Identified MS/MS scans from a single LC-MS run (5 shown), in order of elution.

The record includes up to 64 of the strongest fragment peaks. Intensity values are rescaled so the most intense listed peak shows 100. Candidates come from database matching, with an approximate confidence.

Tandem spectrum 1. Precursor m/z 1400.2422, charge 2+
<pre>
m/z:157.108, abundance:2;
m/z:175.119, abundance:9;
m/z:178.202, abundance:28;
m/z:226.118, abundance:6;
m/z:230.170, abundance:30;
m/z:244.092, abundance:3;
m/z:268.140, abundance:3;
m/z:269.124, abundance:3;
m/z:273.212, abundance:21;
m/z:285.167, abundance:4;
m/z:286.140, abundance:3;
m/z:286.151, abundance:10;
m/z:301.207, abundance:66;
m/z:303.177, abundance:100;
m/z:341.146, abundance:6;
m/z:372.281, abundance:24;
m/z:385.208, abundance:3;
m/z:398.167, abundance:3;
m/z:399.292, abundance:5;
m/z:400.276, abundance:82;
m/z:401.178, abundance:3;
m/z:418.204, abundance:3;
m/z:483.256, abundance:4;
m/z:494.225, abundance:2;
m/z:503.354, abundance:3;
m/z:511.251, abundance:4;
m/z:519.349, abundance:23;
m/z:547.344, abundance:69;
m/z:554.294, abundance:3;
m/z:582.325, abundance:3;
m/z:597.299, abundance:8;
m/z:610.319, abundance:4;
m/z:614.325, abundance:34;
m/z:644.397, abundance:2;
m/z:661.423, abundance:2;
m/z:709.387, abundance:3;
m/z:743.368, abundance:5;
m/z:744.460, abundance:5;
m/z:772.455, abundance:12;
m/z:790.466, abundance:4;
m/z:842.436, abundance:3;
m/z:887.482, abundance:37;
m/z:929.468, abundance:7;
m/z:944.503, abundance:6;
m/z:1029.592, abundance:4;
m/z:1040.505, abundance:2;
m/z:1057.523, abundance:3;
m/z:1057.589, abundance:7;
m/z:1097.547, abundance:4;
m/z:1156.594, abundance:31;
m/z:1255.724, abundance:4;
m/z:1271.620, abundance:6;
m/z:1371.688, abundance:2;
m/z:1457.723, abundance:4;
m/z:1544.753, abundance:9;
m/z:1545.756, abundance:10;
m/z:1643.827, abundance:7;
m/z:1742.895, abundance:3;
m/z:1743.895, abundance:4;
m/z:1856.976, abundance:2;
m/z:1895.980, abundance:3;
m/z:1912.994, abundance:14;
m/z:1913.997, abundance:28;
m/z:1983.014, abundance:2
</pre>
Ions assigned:
| m/z | ion |
|---|---|
| 175.119 | y1 |
| 303.177 | y2 |
| 418.204 | y3 |
| 614.325 | y5 |
| 743.368 | y6 |
| 842.436 | y7 |
| 929.468 | y8 |
| 1057.523 | y9 |
| 1156.594 | y10 |
| 1271.620 | y11 |
| 1457.723 | y13 |
| 1544.753 | y14 |
| 1643.827 | y15 |
| 1742.895 | y16 |
| 1912.994 | y18 |
| 301.207 | b1 |
| 400.276 | b2 |
| 547.344 | b3 |
| 644.397 | b4 |
| 772.455 | b5 |
| 887.482 | b6 |
| 944.503 | b7 |
| 1057.589 | b8 |
| 1255.724 | b10 |
| 157.108 | y1-H2O |
| 285.167 | y2-H2O |
| 286.151 | y2-NH3 |
| 401.178 | y3-NH3 |
| 597.299 | y5-NH3 |
| 1040.505 | y9-NH3 |
| 1895.980 | y18-NH3 |
| 273.212 | a1 |
| 372.281 | a2 |
| 519.349 | a3 |
| 744.460 | a5 |
| 1029.592 | a8 |
| 226.118 | internal PQ |
| 244.092 | internal QN(deam) |
| 286.140 | internal N(deam)GL |
| 341.146 | internal PQN(deam) |
| 385.208 | internal N(deam)GLV |
| 398.167 | internal PQN(deam)G |
| 511.251 | internal PQN(deam)GL |
| 610.319 | internal PQN(deam)GLV |
| 230.170 | cleaved tag |
| 1545.756 | y14 isotope |
| 1743.895 | y16 isotope |
| 1913.997 | y18 isotope |
Sequence: (tmt)-AVFPQN(deam)GLVVSSVDVQSVEPVDQR
Conf.: 99%
Modifications: a TMT 6/10/11-plex tag on the N-terminus and deamidation on N6
Precursor error: +1.6 ppm
Cleavages seen: 21 of 23
Protein match: Major vault protein (Mvp, Q9EQK5)

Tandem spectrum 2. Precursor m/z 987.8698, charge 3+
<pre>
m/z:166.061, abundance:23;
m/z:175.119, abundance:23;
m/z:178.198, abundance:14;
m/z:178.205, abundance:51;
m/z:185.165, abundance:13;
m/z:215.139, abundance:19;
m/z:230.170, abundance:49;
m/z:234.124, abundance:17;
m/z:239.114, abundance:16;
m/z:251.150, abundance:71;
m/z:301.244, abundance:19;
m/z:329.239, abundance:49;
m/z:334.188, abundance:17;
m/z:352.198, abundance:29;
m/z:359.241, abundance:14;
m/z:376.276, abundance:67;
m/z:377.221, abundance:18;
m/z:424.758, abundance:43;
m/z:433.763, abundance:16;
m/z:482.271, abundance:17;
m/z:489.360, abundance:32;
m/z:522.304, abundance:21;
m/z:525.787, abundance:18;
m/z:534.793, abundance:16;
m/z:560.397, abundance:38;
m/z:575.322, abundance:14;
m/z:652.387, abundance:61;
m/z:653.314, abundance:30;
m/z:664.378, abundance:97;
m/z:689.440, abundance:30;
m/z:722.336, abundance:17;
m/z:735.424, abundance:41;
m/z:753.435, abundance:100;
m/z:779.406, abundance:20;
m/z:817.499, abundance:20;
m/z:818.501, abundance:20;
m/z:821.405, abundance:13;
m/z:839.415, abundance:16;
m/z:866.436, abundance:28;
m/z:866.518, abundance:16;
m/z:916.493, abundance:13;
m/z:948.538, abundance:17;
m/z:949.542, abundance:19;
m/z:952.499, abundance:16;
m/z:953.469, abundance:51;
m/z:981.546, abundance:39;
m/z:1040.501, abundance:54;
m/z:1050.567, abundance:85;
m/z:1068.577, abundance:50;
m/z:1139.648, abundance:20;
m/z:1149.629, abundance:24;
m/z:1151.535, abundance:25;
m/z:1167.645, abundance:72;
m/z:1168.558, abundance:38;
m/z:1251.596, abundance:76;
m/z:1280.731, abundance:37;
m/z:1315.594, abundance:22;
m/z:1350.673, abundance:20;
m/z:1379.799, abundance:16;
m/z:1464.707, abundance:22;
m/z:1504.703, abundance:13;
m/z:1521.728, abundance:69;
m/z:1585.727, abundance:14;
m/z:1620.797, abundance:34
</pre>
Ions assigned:
| m/z | ion |
|---|---|
| 376.276 | y1 |
| 489.360 | y2 |
| 560.397 | y3 |
| 689.440 | y4 |
| 817.499 | y5 |
| 948.538 | y6 |
| 251.150 | b2 |
| 352.198 | b3 |
| 334.188 | b3-H2O |
| 230.170 | cleaved tag |
| 818.501 | y5 isotope |
| 949.542 | y6 isotope |
Sequence: IHTIVISVQHNEDITLEAMQEALK(tmt)
Conf.: 90%
Modifications: a TMT 6/10/11-plex tag on K24
Precursor error: +1.1 ppm
Cleavages seen: 8 of 23
Protein match: S-adenosylmethionine synthase isoform type-1 (Mat1a, Q91X83)

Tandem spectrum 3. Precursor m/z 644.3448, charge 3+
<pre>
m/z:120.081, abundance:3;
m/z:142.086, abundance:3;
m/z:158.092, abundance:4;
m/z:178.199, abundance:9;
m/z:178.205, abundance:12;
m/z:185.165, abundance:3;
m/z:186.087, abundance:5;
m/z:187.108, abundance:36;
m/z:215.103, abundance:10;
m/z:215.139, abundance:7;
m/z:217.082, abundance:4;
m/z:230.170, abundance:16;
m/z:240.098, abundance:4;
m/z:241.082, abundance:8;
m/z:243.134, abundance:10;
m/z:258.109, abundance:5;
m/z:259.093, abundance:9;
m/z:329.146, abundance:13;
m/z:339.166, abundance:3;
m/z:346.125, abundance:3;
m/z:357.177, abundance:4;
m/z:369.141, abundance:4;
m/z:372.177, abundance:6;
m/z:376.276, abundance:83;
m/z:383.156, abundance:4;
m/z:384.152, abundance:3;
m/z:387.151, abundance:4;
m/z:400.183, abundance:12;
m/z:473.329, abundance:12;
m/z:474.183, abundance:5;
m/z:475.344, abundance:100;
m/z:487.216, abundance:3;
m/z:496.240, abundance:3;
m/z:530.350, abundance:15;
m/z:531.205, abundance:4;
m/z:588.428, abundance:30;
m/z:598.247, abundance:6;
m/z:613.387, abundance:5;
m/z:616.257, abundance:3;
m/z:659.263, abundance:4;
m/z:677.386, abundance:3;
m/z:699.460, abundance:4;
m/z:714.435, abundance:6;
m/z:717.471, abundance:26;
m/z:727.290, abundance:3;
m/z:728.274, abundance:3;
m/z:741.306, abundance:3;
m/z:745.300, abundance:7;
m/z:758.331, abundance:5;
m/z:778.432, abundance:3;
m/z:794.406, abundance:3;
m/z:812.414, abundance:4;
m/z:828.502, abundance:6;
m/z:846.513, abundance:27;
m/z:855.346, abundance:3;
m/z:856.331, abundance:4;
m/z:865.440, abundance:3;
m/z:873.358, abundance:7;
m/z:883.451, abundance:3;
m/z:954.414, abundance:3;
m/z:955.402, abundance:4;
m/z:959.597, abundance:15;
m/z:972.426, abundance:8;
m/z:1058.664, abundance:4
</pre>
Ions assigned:
| m/z | ion |
|---|---|
| 376.276 | y1 |
| 475.344 | y2 |
| 588.428 | y3 |
| 717.471 | y4 |
| 846.513 | y5 |
| 959.597 | y6 |
| 1058.664 | y7 |
| 215.103 | b2 |
| 329.146 | b3 |
| 400.183 | b4 |
| 487.216 | b5 |
| 616.257 | b6 |
| 745.300 | b7 |
| 873.358 | b8 |
| 972.426 | b9 |
| 699.460 | y4-H2O |
| 828.502 | y5-H2O |
| 383.156 | b4-NH3 |
| 598.247 | b6-H2O |
| 727.290 | b7-H2O |
| 728.274 | b7-NH3 |
| 855.346 | b8-H2O |
| 856.331 | b8-NH3 |
| 954.414 | b9-H2O |
| 955.402 | b9-NH3 |
| 187.108 | a2 |
| 158.092 | internal NA-CO |
| 186.087 | internal NA |
| 215.139 | internal LE-CO |
| 217.082 | internal SE |
| 240.098 | internal EQ-H2O |
| 241.082 | internal EE-H2O |
| 243.134 | internal LE |
| 258.109 | internal EQ |
| 259.093 | internal EE |
| 339.166 | internal EQV-H2O |
| 346.125 | internal SEE |
| 357.177 | internal EQV |
| 369.141 | internal EEQ-H2O |
| 372.177 | internal LEE |
| 387.151 | internal EEQ |
| 474.183 | internal SEEQ |
| 230.170 | cleaved tag |
Sequence: DVNASEEQVLEEIVK(tmt)
Conf.: 99%
Modifications: a TMT 6/10/11-plex tag on K15
Precursor error: +1.4 ppm
Cleavages seen: 13 of 14
Protein match: Acyl-CoA synthetase short-chain family member 3, mitochondrial (Acss3, Q14DH7)

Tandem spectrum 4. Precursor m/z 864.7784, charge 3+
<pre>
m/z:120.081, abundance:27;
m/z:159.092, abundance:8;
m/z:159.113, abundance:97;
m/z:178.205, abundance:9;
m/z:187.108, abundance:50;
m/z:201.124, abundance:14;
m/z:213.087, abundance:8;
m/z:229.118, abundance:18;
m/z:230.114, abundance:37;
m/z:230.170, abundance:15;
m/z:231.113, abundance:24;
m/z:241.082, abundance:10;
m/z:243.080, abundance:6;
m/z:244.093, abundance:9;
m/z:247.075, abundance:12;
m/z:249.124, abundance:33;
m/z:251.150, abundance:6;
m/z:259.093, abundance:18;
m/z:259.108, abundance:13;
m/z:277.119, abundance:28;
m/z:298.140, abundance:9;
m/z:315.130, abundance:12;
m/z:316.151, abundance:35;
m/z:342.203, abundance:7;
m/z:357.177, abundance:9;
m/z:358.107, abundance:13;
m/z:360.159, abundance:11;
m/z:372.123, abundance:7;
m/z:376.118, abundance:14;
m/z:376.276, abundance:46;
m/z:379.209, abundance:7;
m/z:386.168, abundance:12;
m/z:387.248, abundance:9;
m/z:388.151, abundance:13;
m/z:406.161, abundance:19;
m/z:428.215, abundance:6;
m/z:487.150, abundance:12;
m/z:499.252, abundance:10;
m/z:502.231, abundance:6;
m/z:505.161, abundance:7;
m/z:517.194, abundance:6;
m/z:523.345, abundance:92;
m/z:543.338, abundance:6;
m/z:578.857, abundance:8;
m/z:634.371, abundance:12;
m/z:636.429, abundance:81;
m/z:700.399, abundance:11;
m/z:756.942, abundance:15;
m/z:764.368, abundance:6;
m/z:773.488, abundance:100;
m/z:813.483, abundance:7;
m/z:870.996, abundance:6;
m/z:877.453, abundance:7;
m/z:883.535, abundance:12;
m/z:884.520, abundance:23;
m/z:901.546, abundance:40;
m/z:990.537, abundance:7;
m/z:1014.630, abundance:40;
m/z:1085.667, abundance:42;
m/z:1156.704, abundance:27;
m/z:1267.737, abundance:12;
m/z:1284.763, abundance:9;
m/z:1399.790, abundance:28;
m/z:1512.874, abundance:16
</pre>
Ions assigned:
| m/z | ion |
|---|---|
| 376.276 | y1 |
| 523.345 | y2 |
| 636.429 | y3 |
| 773.488 | y4 |
| 387.248 | y4++ |
| 901.546 | y5 |
| 1014.630 | y6 |
| 1085.667 | y7 |
| 543.338 | y7++ |
| 1156.704 | y8 |
| 578.857 | y8++ |
| 1284.763 | y9 |
| 1399.790 | y10 |
| 700.399 | y10++ |
| 1512.874 | y11 |
| 756.942 | y11++ |
| 813.483 | y12++ |
| 870.996 | y13++ |
| 187.108 | b2 |
| 316.151 | b3 |
| 884.520 | y5-NH3 |
| 1267.737 | y9-NH3 |
| 634.371 | y9-NH3++ |
| 298.140 | b3-H2O |
| 159.113 | a2 |
| 201.124 | internal VE-CO |
| 229.118 | internal VE |
| 241.082 | internal EE-H2O |
| 244.093 | internal DQ |
| 247.075 | internal MD |
| 249.124 | internal EF-CO |
| 251.150 | internal HL |
| 259.093 | internal EE |
| 259.108 | internal EF-H2O |
| 277.119 | internal EF |
| 315.130 | internal DQA |
| 342.203 | internal DIL |
| 357.177 | internal LDQ |
| 358.107 | internal EMD-H2O |
| 360.159 | internal MDI |
| 376.118 | internal EMD |
| 379.209 | internal LQH |
| 386.168 | internal DQAA |
| 388.151 | internal EFE-H2O |
| 406.161 | internal EFE |
| 428.215 | internal LDQA |
| 505.161 | internal EEMD |
| 120.081 | imm F |
| 230.170 | cleaved tag |
Sequence: SVEFEEMDILDQAALQHLFK(tmt)
Conf.: 99%
Modifications: a TMT 6/10/11-plex tag on K20
Precursor error: -0.4 ppm
Cleavages seen: 15 of 19
Protein match: UDP-glucose 4-epimerase (Gale, Q8R059)

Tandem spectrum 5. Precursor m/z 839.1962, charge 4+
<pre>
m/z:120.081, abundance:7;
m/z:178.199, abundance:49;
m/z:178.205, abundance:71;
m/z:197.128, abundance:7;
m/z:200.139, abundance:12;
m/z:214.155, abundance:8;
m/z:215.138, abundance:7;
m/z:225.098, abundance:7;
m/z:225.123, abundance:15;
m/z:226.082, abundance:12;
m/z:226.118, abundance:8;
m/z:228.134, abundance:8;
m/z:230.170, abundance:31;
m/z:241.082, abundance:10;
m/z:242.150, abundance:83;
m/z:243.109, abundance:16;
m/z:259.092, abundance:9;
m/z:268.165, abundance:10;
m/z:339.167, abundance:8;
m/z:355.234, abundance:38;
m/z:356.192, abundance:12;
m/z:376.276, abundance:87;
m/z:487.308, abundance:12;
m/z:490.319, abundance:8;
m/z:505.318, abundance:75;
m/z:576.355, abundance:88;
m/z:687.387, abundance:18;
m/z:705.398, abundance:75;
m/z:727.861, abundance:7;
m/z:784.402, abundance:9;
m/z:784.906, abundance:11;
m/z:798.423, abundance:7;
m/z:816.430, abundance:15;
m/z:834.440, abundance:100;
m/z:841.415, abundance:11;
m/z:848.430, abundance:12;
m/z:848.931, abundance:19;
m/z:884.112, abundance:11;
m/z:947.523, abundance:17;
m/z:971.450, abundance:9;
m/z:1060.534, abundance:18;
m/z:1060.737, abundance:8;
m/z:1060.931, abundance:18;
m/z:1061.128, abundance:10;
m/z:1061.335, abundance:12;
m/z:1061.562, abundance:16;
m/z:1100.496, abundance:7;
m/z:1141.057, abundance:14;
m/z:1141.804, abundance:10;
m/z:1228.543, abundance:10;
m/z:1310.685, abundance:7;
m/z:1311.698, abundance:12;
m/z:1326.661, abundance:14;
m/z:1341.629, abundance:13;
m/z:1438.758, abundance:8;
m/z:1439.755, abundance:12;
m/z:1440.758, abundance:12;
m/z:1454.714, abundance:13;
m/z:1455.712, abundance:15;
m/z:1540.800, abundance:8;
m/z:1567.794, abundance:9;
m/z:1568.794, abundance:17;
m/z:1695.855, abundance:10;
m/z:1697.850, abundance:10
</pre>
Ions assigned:
| m/z | ion |
|---|---|
| 376.276 | y1 |
| 505.318 | y2 |
| 576.355 | y3 |
| 705.398 | y4 |
| 834.440 | y5 |
| 947.523 | y6 |
| 1061.562 | y7 |
| 242.150 | b2 |
| 355.234 | b3 |
| 1310.685 | b11 |
| 1438.758 | b12 |
| 1567.794 | b13 |
| 784.402 | b13++ |
| 1695.855 | b14 |
| 848.430 | b14++ |
| 487.308 | y2-H2O |
| 687.387 | y4-H2O |
| 816.430 | y5-H2O |
| 225.123 | b2-NH3 |
| 214.155 | a2 |
| 200.139 | internal NL-CO |
| 228.134 | internal NL |
| 241.082 | internal EE-H2O |
| 243.109 | internal QN |
| 259.092 | internal EE |
| 356.192 | internal LQN |
| 230.170 | cleaved tag |
| 784.906 | b13++ isotope |
| 848.931 | b14++ isotope |
| 1439.755 | b12 isotope |
| 1440.758 | b12 2nd isotope |
Sequence: IQLLEEELDRAQEQLATALQNLEEAEK(tmt)
Conf.: 99%
Modifications: a TMT 6/10/11-plex tag on K27
Precursor error: -0.2 ppm
Cleavages seen: 13 of 26
Protein match: Tropomyosin alpha-4 chain (Tpm4, Q6IRU2)

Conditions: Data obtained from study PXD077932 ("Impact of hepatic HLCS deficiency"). The origin of the sample is Mus musculus. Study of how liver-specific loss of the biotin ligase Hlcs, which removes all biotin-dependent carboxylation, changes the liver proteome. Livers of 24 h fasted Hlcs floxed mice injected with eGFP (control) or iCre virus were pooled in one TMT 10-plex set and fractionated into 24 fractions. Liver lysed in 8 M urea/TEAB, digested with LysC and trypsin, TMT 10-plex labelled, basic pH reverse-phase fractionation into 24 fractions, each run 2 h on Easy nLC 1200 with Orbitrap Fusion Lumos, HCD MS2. Experimental condition: run type: fraction series; material: liver; genotype: Hlcs floxed; time: 24 h fasted; tmt mix: eGFP-injected control and iCre-injected Hlcs liver knockout; fraction: 1. Proteolytic enzyme: trypsin. Which instrument and fragmentation? Orbitrap Fusion Lumos and HCD.